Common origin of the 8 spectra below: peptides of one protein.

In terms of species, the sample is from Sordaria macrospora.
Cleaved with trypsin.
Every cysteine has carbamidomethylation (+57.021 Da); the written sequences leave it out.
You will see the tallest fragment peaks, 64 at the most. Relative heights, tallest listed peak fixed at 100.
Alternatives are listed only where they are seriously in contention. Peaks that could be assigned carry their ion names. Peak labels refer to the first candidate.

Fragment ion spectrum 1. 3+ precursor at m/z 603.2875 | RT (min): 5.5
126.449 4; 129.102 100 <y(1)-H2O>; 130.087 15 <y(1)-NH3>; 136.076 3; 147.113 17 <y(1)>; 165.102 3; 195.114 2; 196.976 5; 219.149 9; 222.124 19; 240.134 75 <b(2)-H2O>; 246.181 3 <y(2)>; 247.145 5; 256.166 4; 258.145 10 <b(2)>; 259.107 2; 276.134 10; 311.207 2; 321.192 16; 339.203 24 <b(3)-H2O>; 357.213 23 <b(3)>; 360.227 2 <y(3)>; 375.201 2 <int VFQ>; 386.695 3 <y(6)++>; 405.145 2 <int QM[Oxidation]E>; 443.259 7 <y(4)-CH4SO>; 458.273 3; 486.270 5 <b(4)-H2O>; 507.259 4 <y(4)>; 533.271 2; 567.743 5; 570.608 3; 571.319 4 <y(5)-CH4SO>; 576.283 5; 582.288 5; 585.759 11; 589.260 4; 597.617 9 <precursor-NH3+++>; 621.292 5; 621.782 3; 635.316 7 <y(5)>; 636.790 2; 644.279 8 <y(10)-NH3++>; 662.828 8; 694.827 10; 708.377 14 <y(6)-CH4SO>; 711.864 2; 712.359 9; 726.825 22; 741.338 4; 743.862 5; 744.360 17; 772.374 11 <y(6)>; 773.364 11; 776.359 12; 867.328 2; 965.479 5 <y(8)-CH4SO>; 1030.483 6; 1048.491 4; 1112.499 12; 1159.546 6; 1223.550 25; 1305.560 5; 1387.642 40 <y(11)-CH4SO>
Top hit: EKVFQM[Oxidation]EQHQM[Oxidation]NVK
P(correct): 99%

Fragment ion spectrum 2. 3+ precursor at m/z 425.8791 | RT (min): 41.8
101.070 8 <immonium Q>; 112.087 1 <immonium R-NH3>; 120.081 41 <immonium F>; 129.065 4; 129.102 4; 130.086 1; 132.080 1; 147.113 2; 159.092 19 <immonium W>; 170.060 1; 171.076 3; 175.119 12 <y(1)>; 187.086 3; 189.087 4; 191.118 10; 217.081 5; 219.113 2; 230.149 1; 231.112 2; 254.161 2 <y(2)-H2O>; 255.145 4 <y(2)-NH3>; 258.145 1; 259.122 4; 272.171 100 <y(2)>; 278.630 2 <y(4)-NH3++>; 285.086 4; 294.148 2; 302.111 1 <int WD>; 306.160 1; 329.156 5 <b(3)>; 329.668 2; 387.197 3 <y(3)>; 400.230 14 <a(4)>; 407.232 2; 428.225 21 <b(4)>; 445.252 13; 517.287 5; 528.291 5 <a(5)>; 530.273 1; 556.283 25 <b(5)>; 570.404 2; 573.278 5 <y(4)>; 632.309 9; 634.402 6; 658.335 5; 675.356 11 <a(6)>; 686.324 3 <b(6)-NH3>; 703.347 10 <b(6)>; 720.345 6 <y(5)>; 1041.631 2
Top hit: DRGVQFWDPR
P(correct): 99%

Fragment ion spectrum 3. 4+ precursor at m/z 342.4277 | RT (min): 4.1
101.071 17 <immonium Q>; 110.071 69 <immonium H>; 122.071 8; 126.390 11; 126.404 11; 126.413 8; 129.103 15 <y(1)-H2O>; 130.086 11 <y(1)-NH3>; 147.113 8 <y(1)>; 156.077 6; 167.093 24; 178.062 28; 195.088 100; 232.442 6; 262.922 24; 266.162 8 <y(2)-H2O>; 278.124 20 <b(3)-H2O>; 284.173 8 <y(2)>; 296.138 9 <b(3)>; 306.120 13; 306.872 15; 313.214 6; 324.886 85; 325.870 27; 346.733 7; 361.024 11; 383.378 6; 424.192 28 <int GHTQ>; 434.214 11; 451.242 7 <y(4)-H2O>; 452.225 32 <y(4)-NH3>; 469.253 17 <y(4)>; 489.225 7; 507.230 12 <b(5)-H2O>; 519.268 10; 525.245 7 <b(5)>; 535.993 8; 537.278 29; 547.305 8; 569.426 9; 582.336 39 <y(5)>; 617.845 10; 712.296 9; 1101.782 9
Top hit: TGHTQLM[Oxidation]LQGHK
P(correct): 99%

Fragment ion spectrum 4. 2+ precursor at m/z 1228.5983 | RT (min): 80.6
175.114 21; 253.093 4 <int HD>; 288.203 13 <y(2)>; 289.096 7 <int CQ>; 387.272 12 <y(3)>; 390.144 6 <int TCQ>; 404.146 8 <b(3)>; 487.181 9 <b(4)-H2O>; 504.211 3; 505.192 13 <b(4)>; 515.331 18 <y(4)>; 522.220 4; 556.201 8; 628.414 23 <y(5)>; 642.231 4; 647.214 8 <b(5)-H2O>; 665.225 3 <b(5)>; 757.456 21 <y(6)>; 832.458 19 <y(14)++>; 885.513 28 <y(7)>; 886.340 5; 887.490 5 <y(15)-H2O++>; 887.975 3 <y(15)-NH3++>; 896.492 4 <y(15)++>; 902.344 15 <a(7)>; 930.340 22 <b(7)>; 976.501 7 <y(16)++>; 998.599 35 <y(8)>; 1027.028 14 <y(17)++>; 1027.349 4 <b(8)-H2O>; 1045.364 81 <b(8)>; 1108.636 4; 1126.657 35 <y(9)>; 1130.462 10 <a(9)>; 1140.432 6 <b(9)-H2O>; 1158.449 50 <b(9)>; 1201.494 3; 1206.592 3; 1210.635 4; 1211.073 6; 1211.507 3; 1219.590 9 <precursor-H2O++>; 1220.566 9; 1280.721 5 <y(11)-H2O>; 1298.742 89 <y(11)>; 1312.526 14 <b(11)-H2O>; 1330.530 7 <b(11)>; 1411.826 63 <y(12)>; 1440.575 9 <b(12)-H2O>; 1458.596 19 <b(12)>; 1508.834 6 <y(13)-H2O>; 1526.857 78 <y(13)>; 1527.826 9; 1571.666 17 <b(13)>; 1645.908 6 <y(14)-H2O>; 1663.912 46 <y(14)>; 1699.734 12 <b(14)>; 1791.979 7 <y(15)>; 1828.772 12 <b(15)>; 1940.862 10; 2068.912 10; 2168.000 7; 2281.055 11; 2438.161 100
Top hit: [Gln->pyro-Glu]-QYETCQHDLATQLQELQVIR
P(correct): 99%

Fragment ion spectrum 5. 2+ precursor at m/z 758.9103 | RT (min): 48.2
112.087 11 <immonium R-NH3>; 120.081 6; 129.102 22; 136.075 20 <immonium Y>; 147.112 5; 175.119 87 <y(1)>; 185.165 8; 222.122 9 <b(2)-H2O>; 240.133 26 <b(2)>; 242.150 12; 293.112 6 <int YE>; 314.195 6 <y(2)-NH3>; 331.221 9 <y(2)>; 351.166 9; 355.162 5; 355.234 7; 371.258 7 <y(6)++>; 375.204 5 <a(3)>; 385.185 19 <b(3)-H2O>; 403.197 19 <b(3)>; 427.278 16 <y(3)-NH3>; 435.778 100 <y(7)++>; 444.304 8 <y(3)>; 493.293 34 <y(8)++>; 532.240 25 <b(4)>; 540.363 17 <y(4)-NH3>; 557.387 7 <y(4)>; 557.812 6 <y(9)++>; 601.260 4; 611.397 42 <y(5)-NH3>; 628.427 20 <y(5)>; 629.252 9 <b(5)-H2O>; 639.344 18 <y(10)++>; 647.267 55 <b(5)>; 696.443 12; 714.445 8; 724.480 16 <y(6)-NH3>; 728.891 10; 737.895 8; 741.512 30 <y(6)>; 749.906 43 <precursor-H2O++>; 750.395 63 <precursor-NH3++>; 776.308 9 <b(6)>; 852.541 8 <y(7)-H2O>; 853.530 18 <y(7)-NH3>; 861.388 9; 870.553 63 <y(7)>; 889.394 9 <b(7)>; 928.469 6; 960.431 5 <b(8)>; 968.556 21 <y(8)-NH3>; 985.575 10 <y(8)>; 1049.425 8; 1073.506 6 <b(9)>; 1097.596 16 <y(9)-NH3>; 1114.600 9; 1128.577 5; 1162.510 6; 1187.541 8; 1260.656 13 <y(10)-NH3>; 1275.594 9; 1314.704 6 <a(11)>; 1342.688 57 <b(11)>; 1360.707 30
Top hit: [Gln->pyro-Glu]-QKYEDEIALLRR
P(correct): 99%
Probably mixed in: LQLLEEEAEEADK (2+), giving y(1) 147.112, b(2) 242.150, b(3) 355.234, y(9) 1049.425, y(10) 1162.510, y(11) 1275.594

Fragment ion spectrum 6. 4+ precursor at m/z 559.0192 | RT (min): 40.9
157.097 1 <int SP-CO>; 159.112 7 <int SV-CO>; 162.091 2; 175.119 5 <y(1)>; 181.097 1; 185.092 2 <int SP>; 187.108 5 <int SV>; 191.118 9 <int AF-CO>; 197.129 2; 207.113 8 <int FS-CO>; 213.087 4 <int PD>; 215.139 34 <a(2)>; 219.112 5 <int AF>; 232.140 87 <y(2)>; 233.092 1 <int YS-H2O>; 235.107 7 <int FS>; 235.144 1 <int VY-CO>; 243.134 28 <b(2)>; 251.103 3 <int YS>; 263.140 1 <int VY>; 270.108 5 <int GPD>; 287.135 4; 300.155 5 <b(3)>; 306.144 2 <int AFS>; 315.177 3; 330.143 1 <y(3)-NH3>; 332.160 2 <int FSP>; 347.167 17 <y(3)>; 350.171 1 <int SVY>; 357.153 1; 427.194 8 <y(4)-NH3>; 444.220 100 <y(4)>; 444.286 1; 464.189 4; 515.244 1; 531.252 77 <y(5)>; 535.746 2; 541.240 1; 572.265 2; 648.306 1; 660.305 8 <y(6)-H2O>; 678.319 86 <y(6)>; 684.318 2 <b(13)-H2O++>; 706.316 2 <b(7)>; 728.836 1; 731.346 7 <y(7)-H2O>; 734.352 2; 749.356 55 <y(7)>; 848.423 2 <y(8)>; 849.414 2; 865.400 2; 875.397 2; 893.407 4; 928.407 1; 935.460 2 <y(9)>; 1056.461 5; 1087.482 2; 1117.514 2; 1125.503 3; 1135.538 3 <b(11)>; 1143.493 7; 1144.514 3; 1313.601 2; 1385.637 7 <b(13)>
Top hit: LEGPDGHKDSVYSVAFSPDGR
P(correct): 99%

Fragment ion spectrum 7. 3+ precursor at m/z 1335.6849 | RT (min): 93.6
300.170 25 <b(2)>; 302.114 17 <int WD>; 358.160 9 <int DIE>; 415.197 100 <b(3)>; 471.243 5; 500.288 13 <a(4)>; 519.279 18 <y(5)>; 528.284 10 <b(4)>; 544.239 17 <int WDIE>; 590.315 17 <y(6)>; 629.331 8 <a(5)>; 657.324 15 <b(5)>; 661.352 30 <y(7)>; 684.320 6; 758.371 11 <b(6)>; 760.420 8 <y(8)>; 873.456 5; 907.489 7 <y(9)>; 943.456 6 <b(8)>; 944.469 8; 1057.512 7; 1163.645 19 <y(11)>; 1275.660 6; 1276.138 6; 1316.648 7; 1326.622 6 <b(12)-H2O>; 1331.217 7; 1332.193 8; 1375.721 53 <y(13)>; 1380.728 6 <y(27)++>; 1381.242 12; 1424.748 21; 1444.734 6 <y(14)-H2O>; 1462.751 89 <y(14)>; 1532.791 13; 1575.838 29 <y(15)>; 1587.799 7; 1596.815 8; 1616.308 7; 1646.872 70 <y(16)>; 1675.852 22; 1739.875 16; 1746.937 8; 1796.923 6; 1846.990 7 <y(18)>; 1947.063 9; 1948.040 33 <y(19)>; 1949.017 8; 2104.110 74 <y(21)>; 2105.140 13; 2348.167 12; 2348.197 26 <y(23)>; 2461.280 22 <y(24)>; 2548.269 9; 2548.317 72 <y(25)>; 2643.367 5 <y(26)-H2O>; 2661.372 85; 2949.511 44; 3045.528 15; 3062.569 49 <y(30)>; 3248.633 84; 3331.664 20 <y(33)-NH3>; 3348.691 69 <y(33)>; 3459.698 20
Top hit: LWDIETGQNTSVLSIEDGVTTVAISPDKQFVAAGSLDK
P(correct): 99%

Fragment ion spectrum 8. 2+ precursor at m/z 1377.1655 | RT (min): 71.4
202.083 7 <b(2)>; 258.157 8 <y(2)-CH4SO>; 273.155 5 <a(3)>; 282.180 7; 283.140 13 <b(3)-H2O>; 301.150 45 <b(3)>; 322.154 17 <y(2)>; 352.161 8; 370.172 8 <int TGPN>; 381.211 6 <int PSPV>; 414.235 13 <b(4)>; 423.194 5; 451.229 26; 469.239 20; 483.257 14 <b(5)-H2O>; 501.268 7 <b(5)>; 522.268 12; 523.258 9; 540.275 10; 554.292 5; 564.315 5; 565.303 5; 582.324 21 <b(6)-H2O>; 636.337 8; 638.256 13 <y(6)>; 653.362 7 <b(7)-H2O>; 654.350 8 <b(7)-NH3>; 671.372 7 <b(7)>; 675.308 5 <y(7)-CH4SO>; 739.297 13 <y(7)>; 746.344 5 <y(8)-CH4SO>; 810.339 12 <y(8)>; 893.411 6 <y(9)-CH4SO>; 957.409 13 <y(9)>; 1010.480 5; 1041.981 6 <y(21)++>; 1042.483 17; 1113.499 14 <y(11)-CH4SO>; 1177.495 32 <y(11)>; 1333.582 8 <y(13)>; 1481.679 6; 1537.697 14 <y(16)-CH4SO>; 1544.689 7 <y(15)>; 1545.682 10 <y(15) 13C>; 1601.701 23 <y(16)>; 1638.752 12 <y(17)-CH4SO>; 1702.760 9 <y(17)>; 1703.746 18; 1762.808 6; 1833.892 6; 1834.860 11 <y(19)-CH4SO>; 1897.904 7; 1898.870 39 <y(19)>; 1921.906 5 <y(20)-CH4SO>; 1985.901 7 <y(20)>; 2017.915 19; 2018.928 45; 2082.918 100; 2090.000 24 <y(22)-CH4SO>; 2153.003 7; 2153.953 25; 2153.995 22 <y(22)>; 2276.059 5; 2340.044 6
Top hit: NSVISVAPSPVTGPNGVGYFATGSGDM[Oxidation]R
P(correct): 99%

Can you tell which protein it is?
Transcriptional repressor Tup1 N-terminal domain-containing protein (SMACR_07111, A0A8S8ZQ94).

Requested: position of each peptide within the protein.
QYETCQHDLATQLQELQVIR (37-56), EKVFQMEQHQMNVK (57-70), QKYEDEIALLRR (71-82), LWDIETGQNTSVLSIEDGVTTVAISPDKQFVAAGSLDK (415-452), LEGPDGHKDSVYSVAFSPDGR (467-487), DRGVQFWDPR (549-558), TGHTQLMLQGHK (559-570), NSVISVAPSPVTGPNGVGYFATGSGDMR (571-598).

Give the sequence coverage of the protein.
Together they cover 155 out of 607 residues (26%).